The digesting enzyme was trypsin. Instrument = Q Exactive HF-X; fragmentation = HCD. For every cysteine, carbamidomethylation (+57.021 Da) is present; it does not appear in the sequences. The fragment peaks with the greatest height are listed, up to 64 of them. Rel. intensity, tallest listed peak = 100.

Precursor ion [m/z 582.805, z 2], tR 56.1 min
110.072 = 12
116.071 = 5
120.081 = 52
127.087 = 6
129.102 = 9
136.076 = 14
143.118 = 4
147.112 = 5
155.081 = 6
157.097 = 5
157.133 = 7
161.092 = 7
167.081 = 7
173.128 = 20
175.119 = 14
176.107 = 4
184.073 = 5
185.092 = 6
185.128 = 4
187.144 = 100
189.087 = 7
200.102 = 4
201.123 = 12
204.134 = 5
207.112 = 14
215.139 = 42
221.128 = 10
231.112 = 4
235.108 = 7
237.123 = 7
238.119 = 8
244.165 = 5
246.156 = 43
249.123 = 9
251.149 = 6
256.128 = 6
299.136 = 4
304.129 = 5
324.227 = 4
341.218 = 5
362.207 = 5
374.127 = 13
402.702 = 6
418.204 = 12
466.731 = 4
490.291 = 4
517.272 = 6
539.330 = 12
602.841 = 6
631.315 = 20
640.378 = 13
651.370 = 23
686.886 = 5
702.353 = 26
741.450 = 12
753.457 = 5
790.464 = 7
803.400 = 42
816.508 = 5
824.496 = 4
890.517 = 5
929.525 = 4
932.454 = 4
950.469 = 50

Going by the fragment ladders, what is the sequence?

Precursor at m/z 582.805 and 2+, hence neutral mass 1163.595 Da.

Reading from the C-terminal end, the y series starts at water plus a proton (19.018):
y1 175.119: +156.101 = R
y2 246.156: +71.037 = A
y4 418.204: +172.048 = possibly D + G (order not shown)
y5 517.272: +99.068 = V
y6 631.315: +114.043 = N
y7 702.353: +71.038 = A
y8 803.400: +101.047 = T
y9 950.469: +147.069 = F
End of the y ladder to MH+: 214.13 = possibly L/I + T (order not shown)

b ions in order from the N-terminus, measured from a proton (1.007):
b2 215.139: +214.132 = possibly L/I + T (order not shown)
b3 362.207: +147.068 = F

The steps fix [214.132]FTANV[172.048]AR, where a mass stands for residues that they leave open.

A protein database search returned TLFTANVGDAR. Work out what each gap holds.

214.132 Da is TL, whose residues add up to 214.132.
172.048 Da is GD, whose residues add up to 172.048.
The whole peptide comes to 1163.593 Da, against 1163.595 measured.

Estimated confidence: 99%
Assigned peaks: immonium F (120.081), internal VG-CO (129.102), internal VG (157.097), y_1 (175.119), a_2 (187.144), b_2 (215.139), internal FT-CO (221.128), internal FT-H2O (231.112), y_2 (246.156), internal FT (249.123), b_3 (362.207), y_4 (418.204), y_9-H2O^2+ (466.731), y_5 (517.272), y_6 (631.315), y_7 (702.353), y_8 (803.400), y_9-H2O (932.454), y_9 (950.469)